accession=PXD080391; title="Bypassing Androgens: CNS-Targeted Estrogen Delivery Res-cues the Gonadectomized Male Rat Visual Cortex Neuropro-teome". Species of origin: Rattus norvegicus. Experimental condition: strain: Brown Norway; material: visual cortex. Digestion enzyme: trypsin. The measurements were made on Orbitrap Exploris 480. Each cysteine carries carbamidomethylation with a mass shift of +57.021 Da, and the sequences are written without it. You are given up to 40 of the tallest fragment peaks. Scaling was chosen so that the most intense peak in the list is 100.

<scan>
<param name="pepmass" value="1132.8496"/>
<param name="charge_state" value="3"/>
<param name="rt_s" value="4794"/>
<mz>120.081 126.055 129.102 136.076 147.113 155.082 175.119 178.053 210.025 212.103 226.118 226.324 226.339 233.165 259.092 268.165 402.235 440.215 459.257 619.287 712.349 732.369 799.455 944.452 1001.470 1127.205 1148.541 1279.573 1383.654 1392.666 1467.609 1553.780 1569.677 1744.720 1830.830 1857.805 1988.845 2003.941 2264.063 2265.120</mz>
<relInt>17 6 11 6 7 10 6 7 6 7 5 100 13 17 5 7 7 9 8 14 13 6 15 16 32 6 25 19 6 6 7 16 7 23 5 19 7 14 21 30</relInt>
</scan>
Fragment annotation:
y1 +K 147.113
y4 +PGT 402.235
y5 +G 459.257
y6 +C 619.287
y7 +I 732.369
y9 +PD 944.452
y10 +G 1001.470
y11 +F 1148.541
y12 +M 1279.573
y13 +I 1392.666
y1-H2O 129.102
a2 233.165
internal-PGG 212.103
internal-PGGLD 440.215
immonium F 120.081
immonium Y 136.076
First choice: LFPGGLDQKDMHGDSEYNIMFGPDICGPGTK
How sure: 90%
Mods: only the fixed ones | Chemical formula: C148H222N38O48S3 | Calculated mass: 3395.5261 Da | Mass error: +0.3 ppm | Share of listed intensity explained: 37% | Bonds covered: 10 of 30 | Source protein: Calreticulin (Calr, P18418) | Residues: 112-142 | Organism: Rattus norvegicus | Measured neutral mass: 3395.527 Da | Stretches of unproven order: L1-N18, P23-D24, P28-T30